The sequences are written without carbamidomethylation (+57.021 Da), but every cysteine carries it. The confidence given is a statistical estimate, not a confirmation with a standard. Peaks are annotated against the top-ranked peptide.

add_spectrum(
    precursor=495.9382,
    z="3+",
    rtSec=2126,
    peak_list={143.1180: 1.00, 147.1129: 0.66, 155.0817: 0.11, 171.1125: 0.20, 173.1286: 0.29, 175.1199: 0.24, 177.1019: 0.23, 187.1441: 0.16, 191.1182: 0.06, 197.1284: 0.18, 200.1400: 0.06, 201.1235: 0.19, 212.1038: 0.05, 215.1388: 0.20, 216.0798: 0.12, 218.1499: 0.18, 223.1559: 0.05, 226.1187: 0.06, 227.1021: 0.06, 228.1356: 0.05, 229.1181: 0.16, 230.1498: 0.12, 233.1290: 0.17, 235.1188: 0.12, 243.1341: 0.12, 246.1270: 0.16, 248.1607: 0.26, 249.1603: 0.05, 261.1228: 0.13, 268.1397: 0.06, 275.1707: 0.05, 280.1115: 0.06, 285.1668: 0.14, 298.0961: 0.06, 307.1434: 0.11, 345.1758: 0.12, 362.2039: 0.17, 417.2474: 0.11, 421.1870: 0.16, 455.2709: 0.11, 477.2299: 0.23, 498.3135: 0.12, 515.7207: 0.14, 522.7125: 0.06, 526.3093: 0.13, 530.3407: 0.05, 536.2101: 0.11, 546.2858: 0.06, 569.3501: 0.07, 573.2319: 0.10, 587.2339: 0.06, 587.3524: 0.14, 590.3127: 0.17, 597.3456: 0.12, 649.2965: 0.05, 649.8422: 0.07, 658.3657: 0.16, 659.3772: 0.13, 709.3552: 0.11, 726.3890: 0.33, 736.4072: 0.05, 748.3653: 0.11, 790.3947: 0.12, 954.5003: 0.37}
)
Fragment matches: a2 143.12; y1 147.11; b2 171.11; y2-H2O 230.15; y2 248.16; y3-NH3 345.18; y3 362.20; b4 455.27; y4 477.23; int. QRLQ 526.31; y5 590.31; y11-NH3++ 649.84; y7 790.39
Top hit: AVQRLQAEIDNTK (confidence 99%)
Chemical formula: C62H108N20O22
Intensity explained: 35%
Bonds covered: 8 of 12
Protein: Keratin, type II cytoskeletal 7 (KRT7, A0A5F5Q155)
Location: 314-326
Species: Equus caballus
Neutral mass: 1484.793 Da
Order not fixed by the main ion series: A1-V2, Q3-R4, L5-Q6, A7-E8

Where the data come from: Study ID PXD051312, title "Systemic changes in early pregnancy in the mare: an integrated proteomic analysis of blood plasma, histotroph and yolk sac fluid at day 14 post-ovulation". The sample was obtained from Equus caballus. Enzyme used for proteolysis: trypsin. The technique used to fragment the peptides was HCD.